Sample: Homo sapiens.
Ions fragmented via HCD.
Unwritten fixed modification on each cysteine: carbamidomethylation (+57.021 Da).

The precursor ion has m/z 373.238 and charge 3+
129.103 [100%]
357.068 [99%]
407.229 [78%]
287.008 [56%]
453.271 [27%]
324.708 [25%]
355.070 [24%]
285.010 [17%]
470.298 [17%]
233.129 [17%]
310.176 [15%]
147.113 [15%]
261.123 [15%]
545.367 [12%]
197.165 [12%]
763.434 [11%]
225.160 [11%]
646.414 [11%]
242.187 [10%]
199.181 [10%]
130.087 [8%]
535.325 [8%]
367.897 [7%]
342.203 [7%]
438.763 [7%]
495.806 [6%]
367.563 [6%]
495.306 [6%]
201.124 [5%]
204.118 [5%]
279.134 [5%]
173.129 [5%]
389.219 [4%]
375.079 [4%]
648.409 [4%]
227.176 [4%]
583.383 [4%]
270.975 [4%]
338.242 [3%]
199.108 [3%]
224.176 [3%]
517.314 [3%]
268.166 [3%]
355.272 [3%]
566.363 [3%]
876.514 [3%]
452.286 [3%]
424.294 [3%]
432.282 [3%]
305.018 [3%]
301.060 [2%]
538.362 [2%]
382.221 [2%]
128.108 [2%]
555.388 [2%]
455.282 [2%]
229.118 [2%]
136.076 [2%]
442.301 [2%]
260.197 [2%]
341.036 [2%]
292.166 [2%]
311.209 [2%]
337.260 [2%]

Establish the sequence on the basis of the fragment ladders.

Precursor at m/z 373.238 and 3+, hence neutral mass 1116.692 Da.

y ions read from the C-terminal end; the starting point is water plus a proton (19.018):
y1 147.113: +128.095 = K
y2 310.176: +163.063 = Y
y3 407.229: +97.053 = P
y4 535.325: +128.096 = K
y5 648.409: +113.084 = L/I
y6 763.434: +115.025 = D
y7 876.514: +113.080 = L/I
Last y ion to whole peptide (MH+): 241.19 = perhaps K + L/I (order unknown)

b series from the N-terminal end, starting value H+ (1.007):
b2 242.187: +241.180 = perhaps K + L/I (order unknown)
b3 355.272: +113.085 = L/I
b4 470.298: +115.026 = D
b5 583.383: +113.085 = L/I

From these steps alone: <gap 241.180>LDLKPYK. L is written for L/I.

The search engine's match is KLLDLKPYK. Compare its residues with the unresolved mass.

241.180 = KL (calculated 241.179)
Peptide mass: 1116.691 Da (calculated).

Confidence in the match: 99%
Peaks accounted for: y1 = 147.11, y2 = 310.18, y3 = 407.23, y3++ = 204.12, y4 = 535.33, y4++ = 268.17, y5 = 648.41, y5++ = 324.71, y6 = 763.43, y6++ = 382.22, y7 = 876.51, y7++ = 438.76, y8++ = 495.31, b2 = 242.19, b3 = 355.27, b4 = 470.30, b5 = 583.38, y1-H2O = 129.10, y1-NH3 = 130.09, y2-H2O = 292.17, y3-H2O = 389.22, y4-H2O = 517.31, b2-H2O = 224.18, b2-NH3 = 225.16, b3-H2O = 337.26, b3-NH3 = 338.24, b4-H2O = 452.29, b4-NH3 = 453.27, a4 = 442.30, a5 = 555.39, precursor-NH3+++ = 367.56, internal-LLD = 342.20, immonium Y = 136.08, precursor-NH3+++ 13C = 367.90, y8++ 13C = 495.81